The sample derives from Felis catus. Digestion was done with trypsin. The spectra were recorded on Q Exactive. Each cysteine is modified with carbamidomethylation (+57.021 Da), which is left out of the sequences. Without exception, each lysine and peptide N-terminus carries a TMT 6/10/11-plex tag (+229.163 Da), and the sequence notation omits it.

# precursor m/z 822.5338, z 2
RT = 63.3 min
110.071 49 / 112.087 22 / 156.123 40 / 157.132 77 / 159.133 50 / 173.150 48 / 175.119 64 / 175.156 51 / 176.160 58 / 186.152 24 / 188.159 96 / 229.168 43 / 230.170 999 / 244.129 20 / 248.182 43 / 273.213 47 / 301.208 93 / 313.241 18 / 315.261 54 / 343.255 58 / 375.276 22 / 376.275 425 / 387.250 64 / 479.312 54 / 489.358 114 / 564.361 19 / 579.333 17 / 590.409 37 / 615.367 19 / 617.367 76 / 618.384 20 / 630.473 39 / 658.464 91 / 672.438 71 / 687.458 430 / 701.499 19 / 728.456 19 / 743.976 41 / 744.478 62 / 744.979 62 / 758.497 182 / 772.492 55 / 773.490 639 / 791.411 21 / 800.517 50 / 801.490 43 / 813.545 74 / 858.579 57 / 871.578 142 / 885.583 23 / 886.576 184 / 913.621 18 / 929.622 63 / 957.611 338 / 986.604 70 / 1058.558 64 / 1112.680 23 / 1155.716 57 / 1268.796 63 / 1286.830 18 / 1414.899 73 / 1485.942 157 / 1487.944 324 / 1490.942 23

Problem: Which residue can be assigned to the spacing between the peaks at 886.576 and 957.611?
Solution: The peaks are 71.035 apart, matching alanine (A) with residue mass 71.037.

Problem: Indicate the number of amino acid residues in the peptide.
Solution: It has 9 residues.

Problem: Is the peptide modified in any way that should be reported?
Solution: None to report.

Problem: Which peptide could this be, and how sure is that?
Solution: AKDIAPTLK
Assignment confidence: near certain

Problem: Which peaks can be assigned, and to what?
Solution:
230.170: whole tag
273.213: a_1
301.208: b_1
376.275: y_1
479.312: b_5²⁺
489.358: y_2
590.409: y_3
630.473: a_2
658.464: b_2
672.438: y_8²⁺
687.458: y_4
758.497: y_5
773.490: b_3
858.579: a_4
871.578: y_6
886.576: b_4
929.622: a_5
957.611: b_5
986.604: y_7
1155.716: b_7
1268.796: b_8